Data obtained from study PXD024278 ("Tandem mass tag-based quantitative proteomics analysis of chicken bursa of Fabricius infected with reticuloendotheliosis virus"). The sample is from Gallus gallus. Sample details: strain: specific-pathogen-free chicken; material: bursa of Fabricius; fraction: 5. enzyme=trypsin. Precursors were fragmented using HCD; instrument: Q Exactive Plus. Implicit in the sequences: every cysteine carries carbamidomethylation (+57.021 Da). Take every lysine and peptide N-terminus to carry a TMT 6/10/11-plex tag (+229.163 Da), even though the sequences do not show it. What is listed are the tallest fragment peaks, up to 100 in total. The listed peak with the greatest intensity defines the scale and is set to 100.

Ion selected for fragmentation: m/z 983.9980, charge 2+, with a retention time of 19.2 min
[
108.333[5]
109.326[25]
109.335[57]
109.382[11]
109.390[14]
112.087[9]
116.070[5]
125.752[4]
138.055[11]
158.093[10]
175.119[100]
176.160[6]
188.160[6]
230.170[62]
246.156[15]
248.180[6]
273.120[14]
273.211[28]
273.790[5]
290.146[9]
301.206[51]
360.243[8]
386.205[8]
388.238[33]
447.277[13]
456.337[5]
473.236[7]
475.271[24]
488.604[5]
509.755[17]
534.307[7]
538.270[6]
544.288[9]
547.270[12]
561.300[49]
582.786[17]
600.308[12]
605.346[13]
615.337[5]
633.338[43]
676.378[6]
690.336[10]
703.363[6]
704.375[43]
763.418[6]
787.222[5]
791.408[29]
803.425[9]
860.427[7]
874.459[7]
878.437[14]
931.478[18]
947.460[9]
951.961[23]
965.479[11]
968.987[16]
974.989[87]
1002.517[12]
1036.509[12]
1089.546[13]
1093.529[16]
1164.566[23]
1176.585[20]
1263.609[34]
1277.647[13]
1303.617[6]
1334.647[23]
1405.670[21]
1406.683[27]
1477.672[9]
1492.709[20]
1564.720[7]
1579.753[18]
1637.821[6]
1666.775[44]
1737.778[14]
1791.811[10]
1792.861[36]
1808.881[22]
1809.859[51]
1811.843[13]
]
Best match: ASSSAASSSAGALEASLDR
Match confidence: almost certain
Not ruled out: none found
Modifications: only the fixed ones | Calculated monoisotopic mass: 1965.9806 Da | Precursor error: +0.4 ppm | Matched intensity: 71% | Bond coverage: 16 of 18 | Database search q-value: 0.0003 | Protein match: Regulation of nuclear pre-mRNA domain-containing protein 2 (RPRD2, A0A8V1ADY4) | Protein positions: 11-29 | Organism: Gallus gallus | Precursor neutral mass: 1965.981 Da | Stretches of unproven order: A15-L17
Ions assigned: 175.119 is y1, 290.146 is y2, 561.300 is y5, 690.336 is y6, 803.425 is y7, 874.459 is y8, 931.478 is y9, 1002.517 is y10, 1089.546 is y11, 1176.585 is y12, 1263.609 is y13, 1334.647 is y14, 1405.670 is y15, 1492.709 is y16, 1579.753 is y17, 1666.775 is y18, 301.206 is b1, 388.238 is b2, 475.271 is b3, 633.338 is b5, 704.375 is b6, 791.408 is b7, 878.437 is b8, 965.479 is b9, 1036.509 is b10, 1093.529 is b11, 1164.566 is b12, 1277.647 is b13, 1406.683 is b14, 1792.861 is b18, 158.093 is y1-NH3, 273.120 is y2-NH3, 386.205 is y3-NH3, 473.236 is y4-NH3, 544.288 is b4-H2O, 615.337 is b5-H2O, 860.427 is b8-H2O, 947.460 is b9-H2O, 273.211 is a1, 360.243 is a2, 447.277 is a3, 605.346 is a5, 676.378 is a6, 974.989 is parent-H2O^2, 112.087 is imm. R-NH3, 230.170 is intact tag